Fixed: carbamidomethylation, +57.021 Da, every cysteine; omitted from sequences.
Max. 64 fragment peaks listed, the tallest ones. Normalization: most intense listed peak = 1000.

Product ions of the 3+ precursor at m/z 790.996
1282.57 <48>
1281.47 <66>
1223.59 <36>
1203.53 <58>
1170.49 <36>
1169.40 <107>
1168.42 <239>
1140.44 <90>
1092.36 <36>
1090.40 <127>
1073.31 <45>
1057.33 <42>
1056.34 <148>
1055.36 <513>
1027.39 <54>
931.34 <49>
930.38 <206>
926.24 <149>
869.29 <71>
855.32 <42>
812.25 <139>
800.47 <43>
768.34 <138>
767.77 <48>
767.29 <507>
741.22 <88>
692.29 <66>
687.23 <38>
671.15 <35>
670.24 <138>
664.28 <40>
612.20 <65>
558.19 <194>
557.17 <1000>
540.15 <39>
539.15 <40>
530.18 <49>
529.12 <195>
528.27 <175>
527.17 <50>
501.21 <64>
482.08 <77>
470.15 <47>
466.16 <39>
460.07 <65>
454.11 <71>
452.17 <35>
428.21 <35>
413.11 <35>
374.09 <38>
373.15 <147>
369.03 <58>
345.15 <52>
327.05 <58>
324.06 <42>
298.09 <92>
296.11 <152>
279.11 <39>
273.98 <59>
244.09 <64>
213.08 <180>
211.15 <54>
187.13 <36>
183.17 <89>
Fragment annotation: 213.08 = y2 +HG, 373.15 = y3 +C, 187.13 = y3^2+, 460.07 = y4 +S, 557.17 = y5 +P, 279.11 = y5^2+, 670.24 = y6 +L, 767.29 = y7 +P, 930.38 = y8 +Y, 1090.40 = y9 +C, 1203.53 = y10 +I, 369.03 = b3 +ACH, 529.12 = b4 +C, 741.22 = b6 +PD, 812.25 = b7 +A, 869.29 = b8 +G, 926.24 = b9 +G, 1055.36 = b10 +E, 528.27 = b10^2+, 1168.42 = b11 +L, 1281.47 = b12 +I, 539.15 = y5-H2O, 1140.44 = a11 or b20-NH3^2+, 374.09 = y3 M+1, 530.18 = b4 M+1, 558.19 = y5 M+1, 671.15 = y6 M+1, 931.34 = y8 M+1, 1056.34 = b10 M+1, 1169.40 = b11 M+1, 1282.57 = b12 M+1
Shortlist:
1. ACHCPDAGGELICYPLPSCHG (very strong)
Modifications: only the fixed ones
Matched intensity: 73%
Neutral mass: 2369.966 Da
Residues whose order the peaks leave open: A1-H3, P5-D6, H20-G21

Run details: Digestion protease: trypsin. The experiment used HCD for fragmentation. Fragments were measured at unit resolution, so match them within 0.5 m/z.